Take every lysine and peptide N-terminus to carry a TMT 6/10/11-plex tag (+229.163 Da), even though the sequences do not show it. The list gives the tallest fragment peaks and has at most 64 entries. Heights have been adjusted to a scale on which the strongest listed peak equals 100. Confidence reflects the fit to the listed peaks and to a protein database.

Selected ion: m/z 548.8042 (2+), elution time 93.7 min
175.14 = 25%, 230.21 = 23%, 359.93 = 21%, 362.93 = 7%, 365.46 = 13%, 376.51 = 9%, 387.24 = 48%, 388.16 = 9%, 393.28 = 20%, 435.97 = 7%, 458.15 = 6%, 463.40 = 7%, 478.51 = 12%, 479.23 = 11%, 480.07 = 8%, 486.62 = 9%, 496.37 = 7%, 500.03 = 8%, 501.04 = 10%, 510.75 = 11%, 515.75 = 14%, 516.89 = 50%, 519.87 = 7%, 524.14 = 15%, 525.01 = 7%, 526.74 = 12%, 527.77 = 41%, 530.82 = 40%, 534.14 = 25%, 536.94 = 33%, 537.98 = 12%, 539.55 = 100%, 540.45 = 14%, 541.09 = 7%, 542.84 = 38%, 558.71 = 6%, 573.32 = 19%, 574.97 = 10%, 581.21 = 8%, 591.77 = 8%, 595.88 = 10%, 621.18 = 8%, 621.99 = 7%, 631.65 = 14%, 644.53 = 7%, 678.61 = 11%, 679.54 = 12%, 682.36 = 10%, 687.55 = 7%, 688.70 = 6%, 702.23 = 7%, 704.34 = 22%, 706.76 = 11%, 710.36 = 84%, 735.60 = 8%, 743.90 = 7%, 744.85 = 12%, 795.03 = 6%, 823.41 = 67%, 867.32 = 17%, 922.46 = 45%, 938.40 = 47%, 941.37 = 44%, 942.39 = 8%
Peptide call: YMGELVR (95%)
Calculated mass: 1095.5950 Da
Precursor error: -1.0 ppm
Matched intensity: 39%
Cleavages seen: 6 of 6
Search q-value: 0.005
Order not shown by the fragments: none
Marked peaks: {"175.14": "y_1", "387.24": "y_3", "388.16": "y_3 isotope", "393.28": "b_1", "496.37": "a_2", "524.14": "b_2", "539.55": "parent-18^2+", "573.32": "y_5", "581.21": "b_3", "682.36": "a_4", "704.34": "y_6", "710.36": "b_4", "823.41": "b_5", "922.46": "b_6"}

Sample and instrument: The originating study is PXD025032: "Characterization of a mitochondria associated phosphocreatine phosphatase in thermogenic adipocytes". Organism(s): Mus musculus. Proteins were cut into peptides with trypsin. Fragmentation: CID; instrument: Orbitrap Fusion Lumos. Fragment m/z values are accurate only to about 0.5.